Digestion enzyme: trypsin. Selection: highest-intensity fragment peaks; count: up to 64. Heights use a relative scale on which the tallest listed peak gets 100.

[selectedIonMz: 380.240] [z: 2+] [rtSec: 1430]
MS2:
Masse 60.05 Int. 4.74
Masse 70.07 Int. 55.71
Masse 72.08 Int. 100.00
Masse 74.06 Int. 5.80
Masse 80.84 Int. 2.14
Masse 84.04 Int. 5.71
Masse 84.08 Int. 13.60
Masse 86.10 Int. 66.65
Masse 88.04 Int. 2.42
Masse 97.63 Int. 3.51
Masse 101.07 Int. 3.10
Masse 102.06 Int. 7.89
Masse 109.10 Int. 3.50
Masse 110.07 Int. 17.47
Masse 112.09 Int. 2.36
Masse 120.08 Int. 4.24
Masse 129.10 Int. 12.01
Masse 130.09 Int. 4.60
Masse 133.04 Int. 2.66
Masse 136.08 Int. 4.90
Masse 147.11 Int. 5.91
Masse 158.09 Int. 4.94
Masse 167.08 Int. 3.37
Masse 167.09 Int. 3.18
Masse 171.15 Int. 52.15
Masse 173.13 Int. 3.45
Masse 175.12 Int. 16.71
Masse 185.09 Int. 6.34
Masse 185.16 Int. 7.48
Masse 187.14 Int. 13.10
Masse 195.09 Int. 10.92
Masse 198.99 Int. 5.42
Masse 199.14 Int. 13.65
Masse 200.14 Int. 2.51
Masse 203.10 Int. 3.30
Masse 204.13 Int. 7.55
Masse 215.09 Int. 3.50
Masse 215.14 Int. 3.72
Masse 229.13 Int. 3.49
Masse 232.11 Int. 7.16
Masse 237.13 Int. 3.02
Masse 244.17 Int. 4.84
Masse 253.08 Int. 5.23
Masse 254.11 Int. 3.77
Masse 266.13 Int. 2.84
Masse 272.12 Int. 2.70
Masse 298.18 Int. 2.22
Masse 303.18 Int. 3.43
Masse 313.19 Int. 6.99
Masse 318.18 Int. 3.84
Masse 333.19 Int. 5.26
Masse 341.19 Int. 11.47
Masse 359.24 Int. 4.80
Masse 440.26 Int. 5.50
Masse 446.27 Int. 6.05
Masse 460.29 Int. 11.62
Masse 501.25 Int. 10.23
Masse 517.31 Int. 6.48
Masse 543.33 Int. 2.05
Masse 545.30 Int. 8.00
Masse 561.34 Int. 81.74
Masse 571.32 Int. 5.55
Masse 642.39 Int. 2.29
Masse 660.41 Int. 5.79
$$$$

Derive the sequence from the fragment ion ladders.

At charge 2+, a precursor m/z of 380.240 gives a neutral mass of 758.465 Da.

y ladder (C-terminus first), start = water + proton (19.018):
y1 175.12: +156.10 = R
y3 359.24: +184.12 = a mass that would fit A + L/I
y4 460.29: +101.05 = T
y5 561.34: +101.05 = T
y6 660.41: +99.07 = V
Remainder from the last y ion to MH+: 99.06 = V

These steps get as far as VVTT[184.12 Da]R, leaving the gaps open.

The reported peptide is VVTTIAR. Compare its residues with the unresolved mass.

184.12: IA, 184.121 by calculation
The peptide's calculated mass is 758.465 Da.

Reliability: confident, 99%
Annotated peaks: 72.08 is imm(V) | 74.06 is imm(T) | 86.10 is imm(L/I) | 112.09 is imm(R-NH3) | 158.09 is y1-NH3 | 171.15 is a2 | 175.12 is y1 | 185.09 is int. TT-H2O | 187.14 is int. TI-CO | 199.14 is b2 | 203.10 is int. TT | 215.14 is int. TI | 229.13 is y2-NH3 | 359.24 is y3 | 460.29 is y4 | 543.33 is y5-H2O | 561.34 is y5 | 642.39 is y6-H2O | 660.41 is y6